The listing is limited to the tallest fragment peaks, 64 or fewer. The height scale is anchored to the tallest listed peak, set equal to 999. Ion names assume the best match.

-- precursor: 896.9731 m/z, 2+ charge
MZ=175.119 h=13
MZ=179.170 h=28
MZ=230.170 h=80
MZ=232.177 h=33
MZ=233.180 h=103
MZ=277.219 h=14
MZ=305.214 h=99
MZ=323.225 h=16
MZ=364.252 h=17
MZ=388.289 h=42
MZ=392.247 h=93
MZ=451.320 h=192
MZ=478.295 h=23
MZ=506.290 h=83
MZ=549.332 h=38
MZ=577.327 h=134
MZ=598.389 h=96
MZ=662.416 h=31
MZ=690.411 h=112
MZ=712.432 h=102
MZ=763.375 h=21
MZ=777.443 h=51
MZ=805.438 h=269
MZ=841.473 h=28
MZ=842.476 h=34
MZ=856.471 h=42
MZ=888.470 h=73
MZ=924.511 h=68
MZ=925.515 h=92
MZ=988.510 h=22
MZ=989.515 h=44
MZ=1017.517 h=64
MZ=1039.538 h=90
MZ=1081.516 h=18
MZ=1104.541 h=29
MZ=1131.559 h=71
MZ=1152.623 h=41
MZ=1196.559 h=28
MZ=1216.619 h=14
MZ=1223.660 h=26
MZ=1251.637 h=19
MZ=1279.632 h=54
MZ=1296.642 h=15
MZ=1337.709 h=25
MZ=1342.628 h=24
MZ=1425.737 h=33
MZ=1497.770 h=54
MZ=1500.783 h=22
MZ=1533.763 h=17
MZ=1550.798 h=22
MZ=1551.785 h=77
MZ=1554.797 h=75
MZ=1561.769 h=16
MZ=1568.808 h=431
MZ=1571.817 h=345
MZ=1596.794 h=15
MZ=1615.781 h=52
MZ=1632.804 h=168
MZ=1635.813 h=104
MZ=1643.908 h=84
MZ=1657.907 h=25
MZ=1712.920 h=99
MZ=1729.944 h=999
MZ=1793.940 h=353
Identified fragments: 305.214 intact tag; 364.252 a1; 392.247 b1; 451.320 y1; 478.295 a2; 506.290 b2; 549.332 a3; 577.327 b3; 598.389 y2; 662.416 a4; 690.411 b4; 712.432 y3; 777.443 a5; 805.438 b5; 841.473 y4; 888.470 b6-CH4SO; 924.511 y5-CH4SO; 988.510 y5; 1017.517 b7-CH4SO; 1039.538 y6-CH4SO; 1081.516 b7; 1131.559 b8-CH4SO; 1152.623 y7-CH4SO; 1216.619 y7; 1223.660 y8-CH4SO; 1337.709 y9-CH4SO; 1342.628 b9
Assignment: [TMTpro]-SNALDM[Oxidation]ENFK[TMTpro] - secure
Calculated monoisotopic mass: 1791.9322 Da | Error: -0.3 ppm | Matched intensity: 34% | Bonds covered: 9 of 9 | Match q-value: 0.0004 | Protein: Inter-alpha-trypsin inhibitor heavy chain H2 (ITIH2, A0A9F2R0K8) | Position in protein: 159-168 | Precursor neutral mass: 1791.932 Da | Order not fixed by the main ion series: none

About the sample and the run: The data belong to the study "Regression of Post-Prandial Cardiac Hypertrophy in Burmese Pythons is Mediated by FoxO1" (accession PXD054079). Sample source (organism): Python bivittatus. The sample: material: heart ventricle tissue; mixed: pooled feeding timepoints (TMT multiplex). Protease for the digest: trypsin. The mass spectrometer was Q Exactive HF-X. The software merged each recognised isotope cluster into one peak at charge 1.